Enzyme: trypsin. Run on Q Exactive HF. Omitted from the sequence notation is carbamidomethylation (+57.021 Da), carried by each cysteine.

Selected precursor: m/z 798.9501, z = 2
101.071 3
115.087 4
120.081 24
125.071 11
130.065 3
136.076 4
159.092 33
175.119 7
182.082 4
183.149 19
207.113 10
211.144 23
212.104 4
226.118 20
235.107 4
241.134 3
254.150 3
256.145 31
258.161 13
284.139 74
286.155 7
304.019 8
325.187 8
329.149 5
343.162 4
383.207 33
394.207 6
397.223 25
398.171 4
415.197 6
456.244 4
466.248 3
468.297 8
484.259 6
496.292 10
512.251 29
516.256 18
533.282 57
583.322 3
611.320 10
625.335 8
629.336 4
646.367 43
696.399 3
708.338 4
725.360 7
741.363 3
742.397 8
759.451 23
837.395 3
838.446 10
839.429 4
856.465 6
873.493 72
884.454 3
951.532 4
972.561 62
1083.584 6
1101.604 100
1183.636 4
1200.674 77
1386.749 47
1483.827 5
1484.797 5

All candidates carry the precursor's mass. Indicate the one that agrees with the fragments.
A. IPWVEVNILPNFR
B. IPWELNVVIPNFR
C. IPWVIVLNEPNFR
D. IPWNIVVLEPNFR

Choice A, IPWVEVNILPNFR. Matched b and y ions stand at 15 for A, 10 for B, 10 for C and 8 for D.

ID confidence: 99%
Marked peaks:
120.08	imm. F
159.09	imm. W
175.12	y1+
183.15	a2+
211.14	b2+
212.10	internal PN
256.15	internal PW-CO
258.16	internal WV-CO
284.14	internal PW
286.16	internal WV
325.19	internal LPN
343.16	internal EVN
383.21	internal PWV
397.22	b3+
415.20	internal WVE
456.24	internal EVNI
468.30	a4+
496.29	b4+
512.25	internal PWVE
516.26	y4-NH3+
533.28	y4+
611.32	internal PWVEV
625.34	b5+
629.34	y5-NH3+
646.37	y5+
725.36	internal PWVEVN
759.45	y6+
838.45	b7+
856.47	y7-NH3+
873.49	y7+
951.53	b8+
972.56	y8+
1083.58	y9-H2O+
1101.60	y9+
1183.64	y10-NH3+
1200.67	y10+
1386.75	y11+